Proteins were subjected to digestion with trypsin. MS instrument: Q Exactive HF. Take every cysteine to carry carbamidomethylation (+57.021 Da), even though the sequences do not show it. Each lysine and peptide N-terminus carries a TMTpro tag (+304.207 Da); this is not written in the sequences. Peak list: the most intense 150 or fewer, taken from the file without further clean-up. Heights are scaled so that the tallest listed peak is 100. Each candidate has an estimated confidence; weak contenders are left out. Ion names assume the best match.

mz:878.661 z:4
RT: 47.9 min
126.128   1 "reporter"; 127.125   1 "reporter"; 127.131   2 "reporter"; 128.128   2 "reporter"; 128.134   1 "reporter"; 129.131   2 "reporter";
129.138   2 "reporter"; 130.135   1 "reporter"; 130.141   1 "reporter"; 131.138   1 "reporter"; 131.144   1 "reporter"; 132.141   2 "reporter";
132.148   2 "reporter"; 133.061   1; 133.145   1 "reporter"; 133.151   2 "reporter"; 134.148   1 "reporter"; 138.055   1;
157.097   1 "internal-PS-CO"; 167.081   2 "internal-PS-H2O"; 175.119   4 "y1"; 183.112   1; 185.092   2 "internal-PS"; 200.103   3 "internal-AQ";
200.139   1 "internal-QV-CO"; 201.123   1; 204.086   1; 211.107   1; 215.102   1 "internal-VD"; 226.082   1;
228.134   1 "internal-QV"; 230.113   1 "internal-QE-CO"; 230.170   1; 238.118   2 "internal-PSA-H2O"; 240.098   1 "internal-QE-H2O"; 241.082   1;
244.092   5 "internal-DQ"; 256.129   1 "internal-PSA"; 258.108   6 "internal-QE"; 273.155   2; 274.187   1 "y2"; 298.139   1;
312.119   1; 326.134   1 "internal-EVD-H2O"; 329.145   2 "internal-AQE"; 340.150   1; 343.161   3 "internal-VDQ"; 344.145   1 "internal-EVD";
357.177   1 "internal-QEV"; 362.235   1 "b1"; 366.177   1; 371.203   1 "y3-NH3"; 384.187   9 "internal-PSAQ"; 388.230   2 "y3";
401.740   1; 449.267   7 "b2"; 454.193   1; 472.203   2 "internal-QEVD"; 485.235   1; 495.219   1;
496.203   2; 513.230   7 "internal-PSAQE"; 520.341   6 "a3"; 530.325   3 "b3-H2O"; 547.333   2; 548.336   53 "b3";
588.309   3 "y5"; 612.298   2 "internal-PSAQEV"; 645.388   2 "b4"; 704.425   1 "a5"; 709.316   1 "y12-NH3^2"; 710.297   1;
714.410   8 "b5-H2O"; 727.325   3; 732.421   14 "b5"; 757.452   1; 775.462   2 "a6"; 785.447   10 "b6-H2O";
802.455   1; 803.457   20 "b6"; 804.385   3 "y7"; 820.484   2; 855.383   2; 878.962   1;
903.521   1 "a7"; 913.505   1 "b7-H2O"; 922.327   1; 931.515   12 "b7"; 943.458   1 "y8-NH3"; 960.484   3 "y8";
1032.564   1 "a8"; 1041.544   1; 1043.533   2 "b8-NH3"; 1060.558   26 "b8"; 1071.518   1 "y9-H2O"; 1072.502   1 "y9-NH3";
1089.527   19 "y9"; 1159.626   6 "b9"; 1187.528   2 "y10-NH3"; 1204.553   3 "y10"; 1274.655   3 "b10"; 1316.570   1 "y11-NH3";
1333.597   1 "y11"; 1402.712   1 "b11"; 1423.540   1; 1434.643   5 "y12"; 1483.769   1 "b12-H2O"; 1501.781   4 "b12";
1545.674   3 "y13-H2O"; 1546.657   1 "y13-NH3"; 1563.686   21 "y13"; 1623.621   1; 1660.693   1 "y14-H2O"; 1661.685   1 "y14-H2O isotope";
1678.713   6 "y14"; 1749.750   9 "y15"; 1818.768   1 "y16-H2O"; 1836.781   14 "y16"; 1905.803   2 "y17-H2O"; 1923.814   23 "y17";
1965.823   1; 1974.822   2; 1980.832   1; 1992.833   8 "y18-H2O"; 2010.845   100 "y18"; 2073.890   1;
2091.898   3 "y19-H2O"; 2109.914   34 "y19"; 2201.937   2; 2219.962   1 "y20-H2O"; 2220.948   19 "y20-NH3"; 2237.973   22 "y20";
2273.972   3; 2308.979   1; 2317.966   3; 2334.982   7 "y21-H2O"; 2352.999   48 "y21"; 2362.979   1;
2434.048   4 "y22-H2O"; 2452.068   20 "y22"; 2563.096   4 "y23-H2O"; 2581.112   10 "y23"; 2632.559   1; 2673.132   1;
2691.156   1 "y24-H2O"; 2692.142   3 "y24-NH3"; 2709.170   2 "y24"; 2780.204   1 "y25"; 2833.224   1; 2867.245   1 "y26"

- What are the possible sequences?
  1. GSVPSAQEVDQVSSSADETEDERSEAENVR - 99%

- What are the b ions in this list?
  b1, b2, b3, b4, b5, b6, b7, b8, b9, b10, b11 and b12.

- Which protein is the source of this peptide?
  BTB/POZ domain-containing protein 8 (Btbd8, D4A0X3), residues 1324 to 1353; number of other genes with the same peptide: 1.

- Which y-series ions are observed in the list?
  y1, y2, y3, y5, y7, y8, y9, y10, y11, y12, y13, y14, y15, y16, y17, y18, y19, y20, y21, y22, y23, y24, y25 and y26.